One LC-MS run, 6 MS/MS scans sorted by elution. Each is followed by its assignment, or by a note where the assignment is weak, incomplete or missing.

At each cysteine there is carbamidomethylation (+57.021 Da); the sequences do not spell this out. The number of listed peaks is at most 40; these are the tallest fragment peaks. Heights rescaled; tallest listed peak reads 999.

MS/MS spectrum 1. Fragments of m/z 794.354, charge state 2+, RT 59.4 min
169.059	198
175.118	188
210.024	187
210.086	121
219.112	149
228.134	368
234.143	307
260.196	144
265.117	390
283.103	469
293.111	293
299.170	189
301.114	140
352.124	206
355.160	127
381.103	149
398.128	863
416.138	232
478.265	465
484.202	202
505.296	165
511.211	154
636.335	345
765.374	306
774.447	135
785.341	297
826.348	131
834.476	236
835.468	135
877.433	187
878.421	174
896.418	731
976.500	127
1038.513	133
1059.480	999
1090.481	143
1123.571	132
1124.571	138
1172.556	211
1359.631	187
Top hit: EGNDLYMEMKE[+14.0157]SK
Assignment confidence: about even, 50%
Lower-ranked matches: EGNDLYMEMK[+14.0157]ESK (about even, 40%)
Assigned peaks, assuming the first: b2-H2O+ 169.059, y2+ 234.143, b3-H2O+ 283.103, b3+ 301.114, b4-H2O+ 398.128, b4+ 416.138, y4+ 505.296, b5-H2O+ 511.211, y5+ 636.335, y6+ 765.374, p-H2O++ 785.341, y7+ 896.418, y8+ 1059.480, y9+ 1172.556

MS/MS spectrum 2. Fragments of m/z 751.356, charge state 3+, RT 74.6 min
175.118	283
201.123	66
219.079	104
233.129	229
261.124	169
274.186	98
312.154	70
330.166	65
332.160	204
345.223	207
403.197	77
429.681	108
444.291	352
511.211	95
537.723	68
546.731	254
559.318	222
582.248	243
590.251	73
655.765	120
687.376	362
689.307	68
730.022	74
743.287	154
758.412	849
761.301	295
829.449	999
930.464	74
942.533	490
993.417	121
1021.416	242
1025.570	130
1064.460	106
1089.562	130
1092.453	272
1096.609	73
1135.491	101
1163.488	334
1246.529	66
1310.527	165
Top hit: unknown

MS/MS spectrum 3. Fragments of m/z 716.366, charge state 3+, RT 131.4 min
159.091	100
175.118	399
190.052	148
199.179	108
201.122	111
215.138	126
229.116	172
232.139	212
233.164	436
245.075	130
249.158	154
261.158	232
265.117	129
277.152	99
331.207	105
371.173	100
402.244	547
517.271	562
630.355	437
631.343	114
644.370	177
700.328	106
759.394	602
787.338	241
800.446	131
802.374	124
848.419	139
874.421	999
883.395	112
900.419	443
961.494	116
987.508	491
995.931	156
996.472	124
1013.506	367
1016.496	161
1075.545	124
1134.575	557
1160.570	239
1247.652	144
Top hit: ARMNAPCIVFIDEIDAVGR
Assignment confidence: highly likely, 90%
Lower-ranked matches: ARMNAPCVIFIDEIDAVGR (less likely, 5%)
Modifications: only the fixed ones
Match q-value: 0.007
Assigned peaks, assuming the first: y1+ 175.118, internal ID-CO 201.122, internal ID 229.116, y2+ 232.139, internal FI-CO 233.164, internal DE 245.075, internal FI 261.158, y3+ 331.207, internal PCI 371.173, y4+ 402.244, y5+ 517.271, y6+ 630.355, y7+ 759.394, y8+ 874.421, b16-NH3++ 900.419, y9+ 987.508, b9-NH3+ 996.472, b9+ 1013.506, y10+ 1134.575, b10+ 1160.570

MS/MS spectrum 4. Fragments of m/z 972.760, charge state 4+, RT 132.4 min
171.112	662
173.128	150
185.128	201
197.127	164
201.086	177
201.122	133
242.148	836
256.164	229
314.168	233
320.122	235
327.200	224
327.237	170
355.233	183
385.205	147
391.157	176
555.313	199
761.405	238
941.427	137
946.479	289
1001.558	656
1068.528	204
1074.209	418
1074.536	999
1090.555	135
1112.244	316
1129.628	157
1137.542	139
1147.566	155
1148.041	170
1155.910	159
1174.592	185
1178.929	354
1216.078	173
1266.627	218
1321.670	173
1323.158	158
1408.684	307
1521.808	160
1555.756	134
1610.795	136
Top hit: VAALAELPTTYILTHDSIGVGEDGPTHQPVE[+14.0157]TVSSLR
Assignment confidence: less likely, 35%
Lower-ranked matches: n/a
Assigned peaks: b2+ 171.112, internal SI-CO 173.128, internal AL 185.128, internal PV 197.127, internal AE 201.086, internal SI 201.122, b3+ 242.148, internal AAL 256.164, internal LAE 314.168, internal AALA 327.200, a4+ 327.237, b4+ 355.233, internal ALAE 385.205, b6+ 555.313, y14++ 761.405, y9+ 1001.558, y30+++ 1074.209, y30+++ iso1 1074.536, y10+ 1129.628, y22++ 1147.566, y23++ 1216.078, y24++ 1266.627, y25++ 1323.158, y14+ 1521.808, y30++ 1610.795

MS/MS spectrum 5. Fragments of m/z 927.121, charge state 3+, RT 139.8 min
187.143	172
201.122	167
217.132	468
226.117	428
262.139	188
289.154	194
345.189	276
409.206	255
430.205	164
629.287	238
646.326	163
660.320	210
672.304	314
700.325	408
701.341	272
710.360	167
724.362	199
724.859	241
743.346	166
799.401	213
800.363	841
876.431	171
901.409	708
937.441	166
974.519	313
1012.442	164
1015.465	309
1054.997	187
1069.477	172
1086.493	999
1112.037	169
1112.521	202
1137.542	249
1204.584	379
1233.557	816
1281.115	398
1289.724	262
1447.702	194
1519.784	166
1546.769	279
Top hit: AGPFGQLFRPDNFVFGQTGAGNN[-17.0265]WAK
Assignment confidence: less likely, 20%
Lower-ranked matches: AGPFGQLFRPDNFVFGQTGAGN[-17.0265]NWAK (less likely, 20%)
Assigned peaks, assuming the first: y2-NH3+ 201.122, b3+ 226.117, b5+ 430.205, y6+ 672.304, b13++ 724.362, b13++ iso1 724.859, y7+ 743.346, y8+ 800.363, y9+ 901.409, b9+ 974.519, y10-NH3+ 1012.442, y19++ 1054.997, y11+ 1086.493, y12+ 1233.557, b13+ 1447.702, b14+ 1546.769

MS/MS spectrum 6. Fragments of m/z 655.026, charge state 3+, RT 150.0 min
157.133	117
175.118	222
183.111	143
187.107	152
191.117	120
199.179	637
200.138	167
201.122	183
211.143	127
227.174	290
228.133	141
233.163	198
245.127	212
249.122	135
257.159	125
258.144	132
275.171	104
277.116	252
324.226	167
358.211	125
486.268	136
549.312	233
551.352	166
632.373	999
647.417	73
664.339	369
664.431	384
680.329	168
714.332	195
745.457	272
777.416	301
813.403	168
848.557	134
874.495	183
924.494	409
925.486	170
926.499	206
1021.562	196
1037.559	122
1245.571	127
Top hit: no reliable match

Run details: For digestion, trypsin was used. MS/MS acquired on Q Exactive.